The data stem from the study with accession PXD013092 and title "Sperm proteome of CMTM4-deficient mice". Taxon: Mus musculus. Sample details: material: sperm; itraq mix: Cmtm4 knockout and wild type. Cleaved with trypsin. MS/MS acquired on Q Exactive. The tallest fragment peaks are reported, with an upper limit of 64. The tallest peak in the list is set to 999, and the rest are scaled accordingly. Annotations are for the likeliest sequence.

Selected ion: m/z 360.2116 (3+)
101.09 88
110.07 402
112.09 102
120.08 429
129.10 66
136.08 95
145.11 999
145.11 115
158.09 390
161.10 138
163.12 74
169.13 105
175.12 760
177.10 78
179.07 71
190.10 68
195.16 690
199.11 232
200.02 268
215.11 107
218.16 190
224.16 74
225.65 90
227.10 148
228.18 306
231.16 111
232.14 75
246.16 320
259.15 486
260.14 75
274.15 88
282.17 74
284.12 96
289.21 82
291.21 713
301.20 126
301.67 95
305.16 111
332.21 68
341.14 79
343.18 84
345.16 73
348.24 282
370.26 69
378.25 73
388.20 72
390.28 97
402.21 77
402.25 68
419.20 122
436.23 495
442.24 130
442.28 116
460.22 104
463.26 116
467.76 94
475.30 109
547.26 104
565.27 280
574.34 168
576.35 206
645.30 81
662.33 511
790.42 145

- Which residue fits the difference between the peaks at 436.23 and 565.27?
  For a gap of 129.04, the match is glutamate (E), with residue mass 129.04.

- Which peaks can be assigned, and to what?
  y1 = 175.12 | y4 = 436.23 | y5 = 565.27 | y6 = 662.33 | y1-NH3 = 158.09 | y2-NH3 = 305.16 | y4-NH3 = 419.20 | y5-H2O = 547.26 | y6-NH3 = 645.30 | int. PEG = 284.12 | int. PEGG = 341.14 | imm. R-NH3 = 112.09 | imm. F = 120.08 | intact tag = 145.11

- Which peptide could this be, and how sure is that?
  [+144.1021]-K[+144.1021]PEGGFR
Probability: 99%

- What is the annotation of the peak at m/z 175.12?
  The signal at m/z 175.12 corresponds to y1, namely the last residue (R), charge 1+.